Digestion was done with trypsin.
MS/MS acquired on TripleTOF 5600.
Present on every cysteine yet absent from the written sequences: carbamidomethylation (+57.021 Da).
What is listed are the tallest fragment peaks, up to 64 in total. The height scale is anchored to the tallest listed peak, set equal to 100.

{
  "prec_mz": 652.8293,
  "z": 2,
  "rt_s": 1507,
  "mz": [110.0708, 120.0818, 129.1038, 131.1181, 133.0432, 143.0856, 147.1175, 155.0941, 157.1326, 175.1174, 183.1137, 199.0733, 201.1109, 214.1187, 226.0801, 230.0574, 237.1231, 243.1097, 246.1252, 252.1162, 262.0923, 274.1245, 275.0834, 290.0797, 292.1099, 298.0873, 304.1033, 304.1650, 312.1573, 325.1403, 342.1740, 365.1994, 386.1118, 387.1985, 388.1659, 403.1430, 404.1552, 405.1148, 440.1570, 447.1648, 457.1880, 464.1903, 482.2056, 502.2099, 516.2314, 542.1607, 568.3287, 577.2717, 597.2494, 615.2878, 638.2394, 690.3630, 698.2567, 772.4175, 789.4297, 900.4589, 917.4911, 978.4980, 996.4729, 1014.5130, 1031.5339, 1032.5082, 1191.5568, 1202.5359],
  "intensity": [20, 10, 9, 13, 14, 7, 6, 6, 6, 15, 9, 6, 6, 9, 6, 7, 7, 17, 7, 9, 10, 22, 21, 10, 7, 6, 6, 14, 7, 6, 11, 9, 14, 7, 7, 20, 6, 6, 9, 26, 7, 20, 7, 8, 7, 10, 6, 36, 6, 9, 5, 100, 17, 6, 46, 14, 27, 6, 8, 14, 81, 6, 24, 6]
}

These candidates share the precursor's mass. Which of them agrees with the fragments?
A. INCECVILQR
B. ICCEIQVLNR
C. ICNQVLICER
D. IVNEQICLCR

Candidate C. The b and y ion matches total 4 for A, 4 for B, 13 for C and 2 for D.

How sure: high
Identified fragments: [(690.36, "y5"), (1031.53, "y8"), (789.43, "y6"), (577.27, "y4"), (917.49, "y7"), (447.16, "y3-NH3"), (1191.56, "y9"), (274.12, "b2"), (275.08, "CN internal"), (403.14, "CNQ internal"), (464.19, "y3"), (243.11, "NQ internal"), (175.12, "y1"), (900.46, "y7-NH3"), (304.17, "y2"), (1014.51, "y8-NH3"), (133.04, "C(cam) immonium"), (290.08, "CE internal"), (615.29, "b5"), (502.21, "CNQV internal"), (388.17, "b3"), (516.23, "b4"), (246.13, "a2"), (772.42, "y6-NH3")]